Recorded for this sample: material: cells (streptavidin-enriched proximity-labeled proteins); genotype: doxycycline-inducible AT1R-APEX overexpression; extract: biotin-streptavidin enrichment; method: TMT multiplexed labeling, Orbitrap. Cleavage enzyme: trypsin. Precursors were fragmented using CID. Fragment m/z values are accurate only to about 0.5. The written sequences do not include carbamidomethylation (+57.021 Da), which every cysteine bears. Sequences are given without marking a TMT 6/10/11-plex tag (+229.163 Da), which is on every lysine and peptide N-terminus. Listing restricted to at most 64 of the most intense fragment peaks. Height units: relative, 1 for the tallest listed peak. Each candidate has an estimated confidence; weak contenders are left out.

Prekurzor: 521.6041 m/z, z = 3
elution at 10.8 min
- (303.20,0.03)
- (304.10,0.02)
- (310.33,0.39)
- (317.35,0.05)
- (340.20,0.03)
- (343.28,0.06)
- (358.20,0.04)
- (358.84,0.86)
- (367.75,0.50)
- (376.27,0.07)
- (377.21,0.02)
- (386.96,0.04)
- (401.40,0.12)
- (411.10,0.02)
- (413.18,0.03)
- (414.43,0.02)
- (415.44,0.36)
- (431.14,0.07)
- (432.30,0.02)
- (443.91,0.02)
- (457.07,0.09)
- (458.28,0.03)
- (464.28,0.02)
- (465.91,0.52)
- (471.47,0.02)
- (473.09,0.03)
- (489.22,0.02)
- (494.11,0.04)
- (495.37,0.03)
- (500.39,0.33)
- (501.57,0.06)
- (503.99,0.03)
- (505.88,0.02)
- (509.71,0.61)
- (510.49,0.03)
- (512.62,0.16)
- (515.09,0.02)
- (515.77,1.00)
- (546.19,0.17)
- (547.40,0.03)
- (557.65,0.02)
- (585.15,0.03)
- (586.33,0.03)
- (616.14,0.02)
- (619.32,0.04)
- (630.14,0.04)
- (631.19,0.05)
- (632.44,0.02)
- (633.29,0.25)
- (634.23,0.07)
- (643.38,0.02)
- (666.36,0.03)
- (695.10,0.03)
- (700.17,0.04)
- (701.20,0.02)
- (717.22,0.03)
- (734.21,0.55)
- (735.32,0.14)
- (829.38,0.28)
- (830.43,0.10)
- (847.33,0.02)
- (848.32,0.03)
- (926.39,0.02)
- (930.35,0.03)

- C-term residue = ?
  R, arginine.

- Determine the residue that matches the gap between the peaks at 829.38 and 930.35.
  That is a gap of 100.97, so it matches threonine (T) (residue mass 101.05).

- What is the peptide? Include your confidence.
  EYPPITSDQQR [0.99]

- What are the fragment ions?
  303.20 = y2, 431.14 = y3, 546.19 = y4, 633.29 = y5, 734.21 = y6, 367.75 = y6++, 847.33 = y7, 619.32 = b3, 310.33 = b3++, 829.38 = b5, 415.44 = b5++, 930.35 = b6, 465.91 = b6++, 509.71 = b7++, 500.39 = b7-H2O++, 512.62 = y9-H2O++ or y9-NH3++, 515.77 = precursor-H2O+++, 432.30 = y3 iso1, 634.23 = y5 iso1, 735.32 = y6 iso1, 830.43 = b5 iso1

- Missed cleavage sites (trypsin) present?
  Zero.